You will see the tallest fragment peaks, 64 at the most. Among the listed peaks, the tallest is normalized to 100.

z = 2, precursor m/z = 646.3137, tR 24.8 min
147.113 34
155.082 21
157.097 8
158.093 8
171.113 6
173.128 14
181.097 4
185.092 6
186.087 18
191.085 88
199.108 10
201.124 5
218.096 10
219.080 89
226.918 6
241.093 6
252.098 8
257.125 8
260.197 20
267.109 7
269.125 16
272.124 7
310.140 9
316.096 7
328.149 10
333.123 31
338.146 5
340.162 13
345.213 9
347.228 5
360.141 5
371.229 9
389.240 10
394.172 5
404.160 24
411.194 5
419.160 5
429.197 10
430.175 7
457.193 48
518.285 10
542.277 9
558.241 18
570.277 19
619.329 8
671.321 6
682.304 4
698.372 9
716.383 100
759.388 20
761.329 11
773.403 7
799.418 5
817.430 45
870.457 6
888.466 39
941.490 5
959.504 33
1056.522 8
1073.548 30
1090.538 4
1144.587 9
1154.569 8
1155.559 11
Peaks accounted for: 716.383 is y6+ | 219.080 is b2+ | 191.085 is a2+ | 457.193 is int. PTQ[+0.9840]E | 817.430 is y7+ | 888.466 is y8+ | 147.113 is y1+ | 959.504 is y9+ | 333.123 is b3+ | 1073.548 is y10+ | 404.160 is b4+ | 155.082 is b2-CH4SO+ | 260.197 is y2+ | 570.277 is int. PTQ[+0.9840]EI | 186.087 is int. AN | 269.125 is b3-CH4SO+ | 340.162 is b4-CH4SO+ | 328.149 is int. PTQ[+0.9840] | 389.240 is y3+ | 429.197 is int. TPTQ[+0.9840] | 199.108 is int. TP | 518.285 is y4+ | 371.229 is y3-H2O+ | 698.372 is y6-H2O+ | 1144.587 is y11+ | 310.140 is int. PTQ[+0.9840]-H2O | 257.125 is int. ANA | 619.329 is y5+ | 158.093 is int. AN-CO | 1056.522 is y10-NH3+ | 316.096 is b3-NH3+ | 171.113 is int. TP-CO | 870.457 is y8-H2O+ | 799.418 is y7-H2O+ | 360.141 is int. TQ[+0.9840]E | 941.490 is y9-H2O+ | 181.097 is int. TP-H2O
Call: M[+15.9949]ANAATPTQ[+0.9840]EIK
Conf.: confident
PTMs: oxidation on M1 and deamidation on Q9
Monoisotopic mass: 1290.6126 Da
Intensity explained: 79%
Backbone bonds with an ion: 11 of 11
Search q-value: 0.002
From protein: Sodium/calcium exchanger regulatory protein 1 (C4N147)
Protein positions: 33-44
Order taken from the database: none

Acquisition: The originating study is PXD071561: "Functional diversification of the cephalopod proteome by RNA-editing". The sample derives from Doryteuthis pealeii. Enzyme used for proteolysis: trypsin. Data were collected with HCD fragmentation on Orbitrap Exploris 480.